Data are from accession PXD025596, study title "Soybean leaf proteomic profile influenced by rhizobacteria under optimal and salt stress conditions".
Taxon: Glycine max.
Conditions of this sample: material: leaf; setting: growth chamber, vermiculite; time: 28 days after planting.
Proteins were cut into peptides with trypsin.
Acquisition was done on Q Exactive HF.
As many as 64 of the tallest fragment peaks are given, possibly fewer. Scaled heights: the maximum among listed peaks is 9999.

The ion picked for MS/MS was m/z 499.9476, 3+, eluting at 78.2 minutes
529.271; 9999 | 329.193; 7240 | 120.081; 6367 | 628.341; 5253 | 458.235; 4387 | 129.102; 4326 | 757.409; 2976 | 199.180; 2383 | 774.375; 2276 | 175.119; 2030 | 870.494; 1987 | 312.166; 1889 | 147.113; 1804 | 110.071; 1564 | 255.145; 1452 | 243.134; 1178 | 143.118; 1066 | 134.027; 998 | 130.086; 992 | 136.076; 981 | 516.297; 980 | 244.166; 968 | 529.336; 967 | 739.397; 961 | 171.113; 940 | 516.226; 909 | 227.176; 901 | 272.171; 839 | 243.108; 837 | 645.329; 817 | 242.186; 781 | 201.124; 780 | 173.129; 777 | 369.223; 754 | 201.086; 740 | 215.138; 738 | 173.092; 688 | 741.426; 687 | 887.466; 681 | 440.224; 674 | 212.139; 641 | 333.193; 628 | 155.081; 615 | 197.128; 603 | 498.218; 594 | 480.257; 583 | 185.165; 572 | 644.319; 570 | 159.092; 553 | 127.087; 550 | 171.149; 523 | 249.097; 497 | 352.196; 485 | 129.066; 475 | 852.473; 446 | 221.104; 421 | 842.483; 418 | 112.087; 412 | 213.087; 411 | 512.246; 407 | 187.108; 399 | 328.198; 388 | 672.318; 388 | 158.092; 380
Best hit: LKIEGSEIVAEGPR
Conf.: 98%
Modifications: none
Elemental formula: C65H112N18O22
Mass error: +0.7 ppm
Bond coverage: 8 of 13
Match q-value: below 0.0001
Observed mass: 1496.821 Da
Residues whose order the peaks leave open: L1-K2, I3-E7
Peaks accounted for:
112.087 → Imm-R-17
127.087 → int. GP-28
143.118 → int. VA-28
155.081 → int. GP
158.092 → y1-17
171.113 → int. VA
173.092 → int. AE-28
175.119 → y1
201.086 → int. AE
215.138 → int. IE-28
242.186 → b2
243.134 → int. IE
255.145 → y2-17
272.171 → y2
312.166 → y3-17
329.193 → y3
440.224 → y4-18
458.235 → y4
512.246 → y5-17
529.271 → y5
628.341 → y6
739.397 → b7-18
741.426 → y7
757.409 → b7
870.494 → b8